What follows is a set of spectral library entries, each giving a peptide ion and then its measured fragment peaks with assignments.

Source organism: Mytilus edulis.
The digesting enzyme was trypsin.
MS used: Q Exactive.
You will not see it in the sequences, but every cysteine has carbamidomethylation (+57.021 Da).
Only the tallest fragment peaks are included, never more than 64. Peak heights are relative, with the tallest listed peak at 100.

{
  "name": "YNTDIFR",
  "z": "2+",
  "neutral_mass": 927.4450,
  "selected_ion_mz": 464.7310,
  "msms": [[69.070, 3], [70.065, 23], [72.081, 13], [74.060, 5, "T immonium"], [84.045, 7], [84.081, 17], [86.097, 57, "L/I immonium"], [87.055, 3, "N immonium"], [88.039, 4, "D immonium"], [91.054, 6], [102.055, 4], [104.053, 6], [110.071, 8], [119.049, 7], [120.081, 51, "F immonium"], [129.102, 18], [130.086, 6], [136.075, 100, "Y immonium"], [147.044, 3], [147.113, 8], [158.092, 5, "y1-NH3"], [167.056, 1], [169.133, 10], [170.117, 4], [175.119, 21, "y1"], [183.149, 2], [188.070, 1], [201.123, 2], [217.082, 1, "int. TD"], [217.136, 5], [219.077, 1], [221.129, 1], [233.092, 13], [240.133, 1], [249.122, 8], [249.160, 4], [250.120, 2, "a2"], [261.087, 7, "b2-NH3"], [263.138, 5], [264.141, 7], [268.050, 2], [274.187, 10], [277.119, 3], [278.114, 4, "b2"], [305.160, 5, "y2-NH3"], [318.108, 1], [322.186, 7, "y2"], [330.164, 2, "int. TDI"], [351.681, 4], [359.237, 1], [361.025, 7], [423.225, 3], [435.271, 22, "y3"], [457.251, 2], [550.297, 11, "y4"], [599.349, 3], [651.344, 32, "y5"], [661.324, 1], [683.309, 2], [747.369, 5, "y6-H2O"], [748.360, 9, "y6-NH3"], [765.385, 12, "y6"], [780.391, 1], [814.347, 2]]
}
How sure: very high, 99%

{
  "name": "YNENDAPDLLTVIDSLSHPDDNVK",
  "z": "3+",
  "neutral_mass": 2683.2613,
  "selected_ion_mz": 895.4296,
  "msms": [[185.092, 5, "int. PD-CO"], [201.123, 8, "int. TV"], [213.087, 50, "int. PD"], [226.081, 21, "int. NE-H2O"], [227.175, 4, "int. LL"], [230.077, 7, "int. ND"], [233.091, 26], [242.148, 5], [244.092, 25, "int. NE"], [248.138, 5], [261.086, 10, "b2-NH3"], [278.112, 45, "b2"], [284.124, 7, "int. DAP"], [288.202, 5], [326.170, 51, "int. PDL"], [339.205, 6], [341.108, 24], [407.155, 8, "b3"], [411.258, 8], [439.255, 12, "int. PDLL"], [442.155, 9, "int. PDDN"], [475.250, 7, "y4"], [513.226, 7], [522.294, 11], [538.133, 6], [541.222, 12, "int. PDDNV"], [573.255, 5, "y5-NH3"], [590.274, 5, "y5"], [619.201, 7, "b5-NH3"], [621.350, 14], [639.372, 7, "int. PDLLTV"], [670.306, 9, "y6-NH3"], [687.328, 100, "y6"], [707.260, 10, "b6"], [720.373, 6], [824.387, 9, "y7"], [825.388, 12], [911.423, 32, "y8"], [912.442, 10], [989.505, 30, "y18++"], [1024.503, 7, "y9"], [1025.517, 11], [1045.460, 6], [1090.015, 7], [1111.537, 39, "y10"], [1162.545, 9], [1209.561, 9], [1226.562, 51, "y11"], [1291.692, 8], [1339.647, 71, "y12"], [1341.669, 12], [1438.709, 25, "y13"], [1539.767, 42, "y14"], [1652.873, 19], [1653.853, 26], [2689.231, 8]]
}
How sure: very high, 99%

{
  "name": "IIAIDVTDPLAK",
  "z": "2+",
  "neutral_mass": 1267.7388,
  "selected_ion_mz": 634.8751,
  "msms": [[102.055, 1], [110.071, 6], [120.080, 18], [129.102, 10, "y1-H2O"], [130.086, 4, "y1-NH3"], [136.075, 9], [143.117, 1], [147.112, 6, "y1"], [155.117, 1], [157.133, 20, "int. IA-CO"], [159.091, 6], [165.101, 2], [173.128, 4], [175.118, 5], [183.149, 6, "int. PL-CO"], [185.128, 12, "int. IA"], [185.164, 1], [187.107, 6, "int. DV-CO"], [187.143, 1], [197.128, 2], [199.180, 100, "a2"], [200.139, 7, "y2-H2O"], [201.123, 5, "y2-NH3"], [211.144, 7, "int. PL"], [215.102, 5, "int. DV"], [218.149, 17, "y2"], [227.174, 65, "b2"], [228.133, 3], [229.117, 3, "int. ID"], [282.180, 13, "int. PLA"], [298.211, 34, "b3"], [300.154, 13, "int. AID"], [300.190, 3], [326.170, 2, "int. DPL"], [328.185, 2, "int. IDV"], [331.231, 3, "y3"], [371.228, 3], [383.299, 3], [397.206, 3, "int. DPLA"], [399.224, 5, "int. AIDV"], [410.273, 4, "y4-H2O"], [413.240, 1, "int. IAID"], [428.285, 93, "y4"], [431.176, 4, "int. DVTD"], [498.254, 4], [528.223, 3], [543.314, 8, "y5"], [544.274, 2], [597.302, 2], [615.296, 3], [641.309, 3], [644.360, 18, "y6"], [712.346, 8], [743.428, 16, "y7"], [825.430, 4], [858.454, 42, "y8"], [864.441, 1], [896.470, 1], [938.466, 3], [971.538, 16, "y9"], [993.513, 5], [1025.502, 3], [1042.573, 52, "y10"], [1155.674, 2]]
}
How sure: very high, 99%

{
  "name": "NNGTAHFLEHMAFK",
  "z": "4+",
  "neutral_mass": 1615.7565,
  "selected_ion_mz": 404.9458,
  "msms": [[120.080, 100, "F immonium"], [129.102, 73, "y1-H2O"], [130.086, 43, "y1-NH3"], [136.075, 31], [140.070, 23], [147.112, 57, "y1"], [159.112, 31], [166.061, 17], [175.118, 36], [184.071, 14], [185.091, 16], [192.076, 15], [199.107, 13], [209.102, 35], [227.102, 18], [233.163, 14], [251.149, 58], [261.133, 13], [266.075, 14], [267.108, 14], [269.106, 12], [284.138, 17], [285.134, 13], [289.159, 25], [294.180, 59, "y2"], [317.160, 18, "y5++"], [320.673, 19], [326.181, 20], [343.207, 41], [356.170, 13, "int. AHF"], [364.233, 69], [365.215, 43, "y3"], [368.182, 13], [376.196, 45], [380.197, 12], [387.195, 28, "y9+++"], [398.744, 20], [410.873, 33, "y10+++"], [414.244, 61], [433.702, 14], [438.223, 16, "y7++"], [447.269, 38], [458.250, 14], [461.284, 12], [480.259, 12], [487.210, 14, "int. HMAF"], [496.257, 42, "y4"], [511.757, 13, "y8++"], [525.278, 18], [527.259, 21, "int. HFLE"], [543.286, 50], [561.313, 21], [574.369, 29], [577.310, 25], [580.288, 14, "y9++"], [598.293, 14], [633.314, 25, "y5"], [640.338, 47], [729.333, 20], [762.359, 22, "y6"], [796.481, 21], [799.424, 19], [875.440, 17, "y7"], [1022.502, 14, "y8"]]
}
How sure: very high, 99%

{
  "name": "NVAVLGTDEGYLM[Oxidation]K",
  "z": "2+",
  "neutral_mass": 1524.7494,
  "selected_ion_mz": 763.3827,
  "msms": [[110.071, 12], [120.081, 23], [127.087, 9], [129.102, 35, "y1-H2O"], [130.086, 13, "y1-NH3"], [136.076, 29, "Y immonium"], [140.070, 12], [141.102, 17], [143.118, 10, "int. VA-CO"], [147.112, 19, "y1"], [167.081, 9], [169.097, 13], [171.113, 9, "int. VA"], [173.128, 27], [175.118, 23], [185.091, 16], [185.164, 13], [186.123, 81, "a2"], [187.143, 9], [195.076, 13], [200.139, 12], [201.123, 24], [203.103, 11], [213.086, 22], [214.118, 100, "b2"], [215.139, 6], [226.118, 9], [228.134, 8], [257.160, 13, "a3"], [267.115, 10], [267.145, 8, "b3-H2O"], [285.155, 100, "b3"], [286.154, 11], [294.148, 20, "y2"], [324.117, 5], [342.129, 12], [343.234, 10, "y3-CH4SO"], [384.225, 25, "b4"], [407.232, 12, "y3"], [434.217, 22], [533.287, 14], [563.317, 12, "y5-CH4SO"], [627.312, 14, "y5"], [634.336, 24], [708.312, 10], [714.394, 9], [718.302, 9], [735.382, 42], [736.399, 18], [807.378, 8], [848.465, 19], [871.381, 9, "y7"], [921.495, 10], [963.497, 22], [965.458, 39, "y9-CH4SO"], [995.419, 10], [1029.454, 41, "y9"], [1078.536, 48, "y10-CH4SO"], [1142.542, 35, "y10"], [1165.549, 27], [1241.601, 11, "y11"], [1248.625, 14], [1294.596, 12], [1312.622, 13]]
}
How sure: very high, 99%